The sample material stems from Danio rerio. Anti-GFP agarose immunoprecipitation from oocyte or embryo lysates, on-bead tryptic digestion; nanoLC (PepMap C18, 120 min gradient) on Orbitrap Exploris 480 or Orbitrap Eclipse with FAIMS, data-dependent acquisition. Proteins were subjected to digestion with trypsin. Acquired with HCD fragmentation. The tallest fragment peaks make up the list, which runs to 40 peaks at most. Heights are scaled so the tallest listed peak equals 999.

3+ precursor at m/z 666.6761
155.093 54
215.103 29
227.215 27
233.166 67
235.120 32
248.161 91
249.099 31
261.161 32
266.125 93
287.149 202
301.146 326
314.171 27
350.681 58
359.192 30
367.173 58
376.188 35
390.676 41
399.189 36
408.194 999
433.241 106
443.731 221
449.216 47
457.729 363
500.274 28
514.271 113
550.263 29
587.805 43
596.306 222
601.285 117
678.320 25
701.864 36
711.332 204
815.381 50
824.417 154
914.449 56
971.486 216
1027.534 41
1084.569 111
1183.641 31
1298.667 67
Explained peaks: 248.16 -> y2 +TK, 433.24 -> y4 +GQ, 596.31 -> y5 +Y, 711.33 -> y6 +D, 824.42 -> y7 +I, 971.49 -> y8 +F, 1084.57 -> y9 +L, 1183.64 -> y10 +V, 1298.67 -> y11 +D, 266.13 -> b2 +HQ, 367.17 -> b3 +T, 601.29 -> b5 +PH, 301.15 -> b5^2, 350.68 -> b6^2 +V, 815.38 -> b7 +D, 408.19 -> b7^2, 914.45 -> b8 +V, 457.73 -> b8^2, 1027.53 -> b9 +L, 514.27 -> b9^2, 587.81 -> b10^2 +F, 701.86 -> b12^2 +ID, 359.19 -> y3-17, 249.10 -> b2-17, 399.19 -> b7-18^2, 449.22 -> b8-17^2, 215.10 -> internal VD, 233.17 -> internal LF-28, 235.12 -> internal PH, 261.16 -> internal LF, 314.17 -> internal VDV, 376.19 -> internal FID
Ranking:
1. HQTPHVDVLFIDYGQTK (99%)
Mods: none
Share of listed intensity explained: 86%
Backbone bonds with an ion: 12 of 16
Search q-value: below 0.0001
Stretches of unproven order: H1-Q2, P4-H5, G14-Q15, T16-K17